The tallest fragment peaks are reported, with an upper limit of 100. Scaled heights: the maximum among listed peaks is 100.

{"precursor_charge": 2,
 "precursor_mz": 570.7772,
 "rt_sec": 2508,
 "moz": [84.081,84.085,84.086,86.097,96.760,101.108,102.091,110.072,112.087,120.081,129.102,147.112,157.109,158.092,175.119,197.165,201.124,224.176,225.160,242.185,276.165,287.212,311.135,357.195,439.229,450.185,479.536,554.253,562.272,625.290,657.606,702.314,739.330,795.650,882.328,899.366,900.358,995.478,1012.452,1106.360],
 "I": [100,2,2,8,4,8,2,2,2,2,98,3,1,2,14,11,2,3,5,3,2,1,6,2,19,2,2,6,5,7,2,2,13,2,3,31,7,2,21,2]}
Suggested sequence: KLC[Carbamidomethyl]NADYTR (0.99)
Mods: carbamidomethylation on C3 | Precursor mass error: +0.4 ppm | Intensity explained: 63% | Bond coverage: 8 of 8 | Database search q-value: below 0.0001 | Measured neutral mass: 1139.540 Da
Peak annotations:
84.081 imm. K-NH3
86.097 imm. L/I
101.108 a_1
112.087 imm. R-NH3
157.109 y_1-H2O
158.092 y_1-NH3
175.119 y_1
224.176 b_2-H2O
225.160 b_2-NH3
242.185 b_2
276.165 y_2
439.229 y_3
450.185 y_7^2
554.253 y_4
562.272 parent-NH3^2
625.290 y_5
702.314 b_6
739.330 y_6
882.328 y_7-NH3
899.366 y_7
1012.452 y_8

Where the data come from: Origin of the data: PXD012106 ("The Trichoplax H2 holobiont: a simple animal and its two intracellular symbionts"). Species of origin: Trichoplax sp. H2. Recorded for this sample: material: whole animals. Digestion: trypsin. Spectra from Q Exactive, fragmentation method HCD.